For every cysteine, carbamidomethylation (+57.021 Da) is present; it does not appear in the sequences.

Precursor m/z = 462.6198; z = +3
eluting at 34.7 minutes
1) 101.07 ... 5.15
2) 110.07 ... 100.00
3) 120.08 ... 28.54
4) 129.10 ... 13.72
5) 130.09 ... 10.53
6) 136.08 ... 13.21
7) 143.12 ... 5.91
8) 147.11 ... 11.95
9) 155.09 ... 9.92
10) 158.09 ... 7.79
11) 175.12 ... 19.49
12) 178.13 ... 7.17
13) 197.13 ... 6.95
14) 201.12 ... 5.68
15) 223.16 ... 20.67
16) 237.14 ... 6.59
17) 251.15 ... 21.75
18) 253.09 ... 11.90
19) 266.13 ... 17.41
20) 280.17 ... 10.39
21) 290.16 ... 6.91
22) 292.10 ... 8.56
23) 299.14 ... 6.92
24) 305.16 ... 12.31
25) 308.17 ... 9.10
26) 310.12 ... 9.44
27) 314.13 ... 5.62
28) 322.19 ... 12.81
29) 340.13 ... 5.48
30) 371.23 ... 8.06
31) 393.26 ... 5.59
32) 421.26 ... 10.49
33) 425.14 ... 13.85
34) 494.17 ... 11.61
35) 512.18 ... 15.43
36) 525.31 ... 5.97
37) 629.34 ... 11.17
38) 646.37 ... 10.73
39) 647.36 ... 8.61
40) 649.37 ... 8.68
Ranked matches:
#1 HLGLLDLVHQLK - 0.99
Elemental formula: C64H108N18O16
Monoisotopic mass: 1384.8191 Da
Precursor mass error: +13.3 ppm
Matched intensity: 49%
Backbone bonds with an ion: 6 of 11
Measured neutral mass: 1384.838 Da
Order not fixed by the main ion series: H1-L2, L5-D6, L7-V8, H9-L11
Peak assignments: 101.07 [imm. Q], 110.07 [imm. H], 129.10 [y1-H2O], 130.09 [y1-NH3], 147.11 [y1], 223.16 [a2], 237.14 [internal VH], 251.15 [b2], 266.13 [internal HQ], 290.16 [b3-H2O], 308.17 [b3], 371.23 [y3-NH3], 421.26 [b4], 525.31 [y4], 649.37 [b6]

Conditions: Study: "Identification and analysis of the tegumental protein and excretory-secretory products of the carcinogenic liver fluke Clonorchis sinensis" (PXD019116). The study covers Rattus norvegicus and Clonorchis sinensis. Conditions of this sample: time: adult stage. Enzyme used for proteolysis: trypsin. Data acquired on LTQ Orbitrap Elite.